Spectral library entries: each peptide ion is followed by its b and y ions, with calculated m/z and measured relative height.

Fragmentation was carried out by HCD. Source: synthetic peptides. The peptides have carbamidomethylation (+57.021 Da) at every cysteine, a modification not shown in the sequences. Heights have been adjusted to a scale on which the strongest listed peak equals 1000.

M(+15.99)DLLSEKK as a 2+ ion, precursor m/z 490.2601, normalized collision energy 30
(147.113,556) = y1
(263.070,759) = b2
(275.208,531) = y2
(359.229,117) = y6^2+
(376.154,786) = b3
(489.238,75) = b4
(491.282,736) = y4
(604.366,1000) = y5
(717.451,586) = y6
(832.477,307) = y7

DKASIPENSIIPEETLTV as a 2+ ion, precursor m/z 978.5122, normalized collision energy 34
(118.086,49) = y1
(219.134,884) = y2
(244.129,216) = b2
(315.166,300) = b3
(332.218,84) = y3
(402.198,205) = b4
(433.266,35) = y4
(471.730,27) = b9^2+
(515.282,1000) = b5
(528.272,29) = b10^2+
(562.308,35) = y5
(584.814,16) = b11^2+
(612.335,42) = b6
(633.340,12) = b12^2+
(741.378,75) = b7
(762.383,22) = b14^2+
(788.404,724) = y7
(812.907,25) = b15^2+
(855.421,75) = b8
(901.488,134) = y8
(919.973,13) = b17^2+
(942.453,79) = b9
(1055.537,303) = b10
(1168.621,798) = b11
(1394.716,13) = b13

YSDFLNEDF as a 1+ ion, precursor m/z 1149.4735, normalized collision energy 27
(366.130,1000) = b3
(513.198,561) = b4
(524.199,227) = y4
(626.282,624) = b5
(740.325,378) = b6
(869.368,554) = b7

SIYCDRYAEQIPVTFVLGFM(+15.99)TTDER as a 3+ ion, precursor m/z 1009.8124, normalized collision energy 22
(175.119,51) = y1
(304.162,78) = y2
(419.188,65) = y3
(458.197,28) = y7^2+
(520.236,49) = y4
(543.250,58) = y9^2+
(592.784,28) = y10^2+
(621.284,91) = y5
(700.319,171) = b11^2+
(716.842,46) = y12^2+
(748.846,87) = b12^2+
(768.319,113) = y6
(798.380,156) = b13^2+
(814.903,195) = y14^2+
(848.904,172) = b14^2+
(915.388,221) = y7
(922.438,132) = b15^2+
(971.972,329) = b16^2+
(972.409,1000) = y8
(1028.514,147) = b17^2+
(1057.025,49) = b18^2+
(1085.493,417) = y9
(1184.562,140) = y10
(1204.077,32) = b20^2+
(1331.630,82) = y11
(1332.625,57) = y22^2+
(1399.631,285) = b11
(1432.678,146) = y12
(1595.752,48) = b13
(1628.799,39) = y14
(1696.800,23) = b14

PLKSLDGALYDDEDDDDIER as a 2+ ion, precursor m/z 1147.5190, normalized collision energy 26
(175.119,40) = y1
(211.144,37) = b2
(304.162,23) = y2
(339.239,170) = b3
(417.246,201) = y3
(426.271,96) = b4
(532.273,192) = y4
(539.355,127) = b5
(647.299,147) = y5
(654.382,1000) = b6
(711.404,42) = b7
(762.326,177) = y6
(782.441,279) = b8
(877.353,69) = y7
(895.525,291) = b9
(1006.396,195) = y8
(1042.451,387) = y18^2+
(1058.588,177) = b10
(1098.993,40) = y19^2+
(1121.423,237) = y9
(1173.615,196) = b11
(1236.450,155) = y10
(1288.642,130) = b12
(1399.513,251) = y11
(1512.597,166) = y12
(1532.712,30) = b14
(1640.656,302) = y14
(1647.738,32) = b15

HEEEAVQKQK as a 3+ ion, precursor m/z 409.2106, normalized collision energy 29
(267.109,167) = b2
(396.151,181) = b3
(403.266,229) = y3
(525.194,823) = b4
(531.325,253) = y4
(596.231,1000) = b5
(695.299,242) = b6

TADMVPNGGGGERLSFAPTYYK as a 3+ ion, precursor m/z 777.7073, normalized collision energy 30
(147.113,86) = y1
(173.092,118) = b2
(288.119,581) = b3
(310.176,137) = y2
(419.159,197) = b4
(473.239,45) = y3
(518.228,64) = b5
(671.340,148) = y5
(742.377,31) = y6
(744.878,22) = y13^2+
(801.899,74) = y15^2+
(858.921,49) = y16^2+
(907.447,1000) = y17^2+
(956.981,89) = y18^2+
(1022.501,25) = y19^2+
(1080.015,48) = y20^2+

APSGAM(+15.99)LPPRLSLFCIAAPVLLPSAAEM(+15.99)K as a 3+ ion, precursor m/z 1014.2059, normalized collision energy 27
(147.113,65) = y1
(169.097,46) = b2
(256.129,54) = b3
(294.148,70) = y2
(313.151,72) = b4
(384.188,69) = b5
(423.191,58) = y3
(494.228,65) = y4
(531.223,70) = b6
(565.265,31) = y5
(586.323,313) = y11^2+
(621.842,81) = y12^2+
(644.307,229) = b7
(727.895,98) = b14^2+
(749.350,752) = y7
(793.918,81) = y15^2+
(807.910,343) = b15^2+
(862.434,224) = y8
(864.452,396) = b16^2+
(899.971,501) = b17^2+
(935.489,449) = b18^2+
(967.510,55) = y18^2+
(975.518,172) = y9
(984.016,79) = b19^2+
(1033.550,51) = b20^2+
(1074.586,77) = y10
(1171.639,1000) = y11
(1242.676,211) = y12
(1313.713,171) = y13
(1869.971,57) = b18

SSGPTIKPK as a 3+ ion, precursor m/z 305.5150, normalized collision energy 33
(147.113,722) = y1
(244.166,1000) = y2
(342.226,180) = y6^2+
(372.261,179) = y3
(485.345,224) = y4
(586.392,267) = y5

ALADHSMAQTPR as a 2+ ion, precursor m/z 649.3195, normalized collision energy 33
(175.119,90) = y1
(185.128,353) = b2
(256.166,59) = b3
(272.172,184) = y2
(371.193,56) = b4
(373.219,128) = y3
(464.227,559) = y8^2+
(501.278,91) = y4
(508.251,175) = b5
(521.740,215) = y9^2+
(557.259,441) = y10^2+
(572.315,252) = y5
(595.283,118) = b6
(613.801,179) = y11^2+
(703.356,406) = y6
(726.324,55) = b7
(790.388,1000) = y7
(797.361,70) = b8
(925.420,53) = b9
(927.447,323) = y8
(1026.467,46) = b10
(1042.474,188) = y9
(1113.511,225) = y10

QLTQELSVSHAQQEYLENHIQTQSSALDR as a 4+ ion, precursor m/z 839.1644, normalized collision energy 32
(175.119,405) = y1
(242.150,380) = b2
(290.146,39) = y2
(343.198,180) = b3
(403.230,41) = y3
(474.267,58) = y4
(561.299,109) = y5
(562.291,24) = b10^2+
(600.299,25) = b5
(628.323,172) = y11^2+
(635.310,27) = y16^3+
(648.331,237) = y6
(685.345,233) = y12^2+
(749.866,127) = y13^2+
(776.390,173) = y7
(790.047,154) = y20^3+
(790.389,264) = b14^2+
(806.408,166) = y14^2+
(819.058,167) = y21^3+
(826.407,109) = b21^3+
(852.081,116) = y22^3+
(877.437,499) = y8
(881.092,394) = y23^3+
(887.940,188) = y15^2+
(918.786,363) = y24^3+
(952.461,146) = y16^2+
(961.800,282) = y25^3+
(984.476,111) = b26^3+
(1004.487,124) = y26^3+
(1005.496,1000) = y9
(1016.490,155) = y17^2+
(1038.169,268) = y27^3+
(1075.864,53) = y28^3+
(1080.519,131) = y18^2+
(1116.038,259) = y19^2+
(1118.580,450) = y10
(1184.568,153) = y20^2+
(1228.083,177) = y21^2+
(1255.639,91) = y11
(1277.618,39) = y22^2+
(1321.134,44) = y23^2+
(1369.682,75) = y12
(1498.724,46) = y13
(1611.808,24) = y14